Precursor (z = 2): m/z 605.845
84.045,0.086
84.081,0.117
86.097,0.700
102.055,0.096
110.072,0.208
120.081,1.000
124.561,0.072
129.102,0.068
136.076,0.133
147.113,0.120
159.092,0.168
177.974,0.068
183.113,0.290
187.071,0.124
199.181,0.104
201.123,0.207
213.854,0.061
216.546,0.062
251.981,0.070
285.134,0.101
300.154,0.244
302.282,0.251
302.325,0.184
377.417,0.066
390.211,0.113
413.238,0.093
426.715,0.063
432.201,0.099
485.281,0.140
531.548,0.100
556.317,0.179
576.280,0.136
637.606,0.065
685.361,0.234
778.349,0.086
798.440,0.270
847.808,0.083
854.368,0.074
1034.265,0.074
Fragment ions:
485.28 y5
556.32 y6
685.36 y7
798.44 y8
187.07 b2
300.15 b3
413.24 b4
84.05 imm. E-18
86.10 imm. L/I
102.06 imm. E
Ranked matches:
  DAILLEAPVGGR (confidence 0.99)
PTMs: none | Molecular formula: C53H91N15O17 | Explained intensity: 34% | Cleavages seen: 6 of 11 | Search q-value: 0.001

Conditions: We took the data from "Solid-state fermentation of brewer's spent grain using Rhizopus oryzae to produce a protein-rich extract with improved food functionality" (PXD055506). Species in the dataset: Hordeum vulgare and Rhizopus arrhizus. The sample: treatment: solid-state fermentation with Rhizopus oryzae; material: brewer's spent grain. Digestion of the proteins employed trypsin. MS/MS on Q Exactive HF, fragmentation by HCD.